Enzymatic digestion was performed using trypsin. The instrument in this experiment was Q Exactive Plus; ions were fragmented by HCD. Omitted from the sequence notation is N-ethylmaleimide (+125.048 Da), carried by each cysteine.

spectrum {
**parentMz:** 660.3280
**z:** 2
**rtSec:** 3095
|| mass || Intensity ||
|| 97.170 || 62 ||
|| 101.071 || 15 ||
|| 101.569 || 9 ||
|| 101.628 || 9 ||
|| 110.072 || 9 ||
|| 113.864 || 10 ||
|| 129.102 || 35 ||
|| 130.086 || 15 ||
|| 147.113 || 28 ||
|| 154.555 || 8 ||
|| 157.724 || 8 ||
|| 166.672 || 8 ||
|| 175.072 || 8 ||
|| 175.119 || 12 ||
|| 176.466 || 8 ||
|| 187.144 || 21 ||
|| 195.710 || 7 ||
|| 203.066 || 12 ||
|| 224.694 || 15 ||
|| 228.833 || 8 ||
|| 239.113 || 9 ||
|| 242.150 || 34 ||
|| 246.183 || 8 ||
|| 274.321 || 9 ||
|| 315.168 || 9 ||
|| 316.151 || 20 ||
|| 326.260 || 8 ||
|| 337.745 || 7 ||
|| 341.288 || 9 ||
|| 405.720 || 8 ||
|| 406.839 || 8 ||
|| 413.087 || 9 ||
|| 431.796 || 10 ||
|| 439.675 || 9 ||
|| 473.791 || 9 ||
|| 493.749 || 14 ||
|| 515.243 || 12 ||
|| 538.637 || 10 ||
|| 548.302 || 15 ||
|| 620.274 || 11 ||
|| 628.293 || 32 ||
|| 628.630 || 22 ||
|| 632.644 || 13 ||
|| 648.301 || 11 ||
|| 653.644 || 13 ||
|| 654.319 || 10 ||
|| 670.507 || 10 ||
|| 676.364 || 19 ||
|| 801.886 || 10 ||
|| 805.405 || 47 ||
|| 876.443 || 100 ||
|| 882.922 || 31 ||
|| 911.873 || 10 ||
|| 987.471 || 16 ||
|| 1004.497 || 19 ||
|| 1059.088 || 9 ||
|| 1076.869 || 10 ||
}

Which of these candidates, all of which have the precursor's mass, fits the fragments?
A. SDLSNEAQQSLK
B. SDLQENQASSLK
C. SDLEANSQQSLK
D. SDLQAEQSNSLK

D, namely SDLQAEQSNSLK.

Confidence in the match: 0.99
Peak identities:
immonium Q 101.071
y1-H2O 129.102
y1-NH3 130.086
y1 147.113
a2 175.072
b2 203.066
NSL internal 315.168
b3 316.151
y9-H2O 2+ 493.749
b5 515.243
y5 548.302
y6 676.364
y7 805.405
y8 876.443
y9-NH3 987.471
y9 1004.497